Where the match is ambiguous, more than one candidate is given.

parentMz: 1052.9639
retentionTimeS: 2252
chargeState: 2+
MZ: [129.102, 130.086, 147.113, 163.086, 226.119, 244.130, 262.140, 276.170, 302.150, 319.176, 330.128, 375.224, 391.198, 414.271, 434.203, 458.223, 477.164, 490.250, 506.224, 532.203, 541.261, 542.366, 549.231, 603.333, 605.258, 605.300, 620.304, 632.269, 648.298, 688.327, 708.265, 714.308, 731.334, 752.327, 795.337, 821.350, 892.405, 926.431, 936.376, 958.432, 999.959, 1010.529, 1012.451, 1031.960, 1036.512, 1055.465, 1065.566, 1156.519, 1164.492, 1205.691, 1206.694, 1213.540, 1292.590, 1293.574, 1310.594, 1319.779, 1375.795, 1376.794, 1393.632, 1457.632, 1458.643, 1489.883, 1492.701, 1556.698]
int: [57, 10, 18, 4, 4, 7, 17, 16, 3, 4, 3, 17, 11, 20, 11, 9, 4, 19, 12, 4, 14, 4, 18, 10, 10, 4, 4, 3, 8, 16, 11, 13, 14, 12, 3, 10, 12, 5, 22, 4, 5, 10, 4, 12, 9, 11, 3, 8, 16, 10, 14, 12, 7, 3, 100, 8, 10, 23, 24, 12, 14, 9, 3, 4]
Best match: [Carbamyl]-FKDDVM[Oxidation]PGTYC[Carbamidomethyl]EIDLDK (prob. 90%)
Elemental formula: C90H137N21O33S2
Precursor mass error: +0.2 ppm
Intensity explained: 58%
Cleavages seen: 13 of 16
Protein's organism: Mus musculus
Measured neutral mass: 2103.913 Da
Residues the ladder does not order: F1-K2, P7-G8, C11-E12
Assignments:
y11 1310.594
y1-H2O 129.102
y12-CH4SO 1393.632
y4 490.250
y1 147.113
b4 549.231
y2 262.140
y3 375.224
y12 iso1 1458.643
b6-CH4SO 731.334
y12 1457.632
y7 892.405
internal PGTYC[Carbamidomethyl]E 708.265
y8 1055.465
b3 434.203
y1-NH3 130.086
y5 603.333
internal KDDV 458.223
y9 1156.519
b5 648.298
y11-H2O 1292.590
y2-H2O 244.130
b2 319.176
b4-NH3 532.203
a5 620.304
internal DDVM[Oxidation] 477.164
a1 163.086
y13 1556.698
y13-CH4SO 1492.701
y11-NH3 1293.574
internal DDV 330.128
b6 795.337
b2-NH3 302.150

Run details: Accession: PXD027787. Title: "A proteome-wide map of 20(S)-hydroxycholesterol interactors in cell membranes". The sample analysed here came from Mus musculus. Recorded for this sample: strain: NIH3T3; material: cell lysate; extract: biotinylated 20(S)-hydroxycholesterol probe pulldown. Proteins were subjected to digestion with trypsin. The spectra were recorded with HCD fragmentation.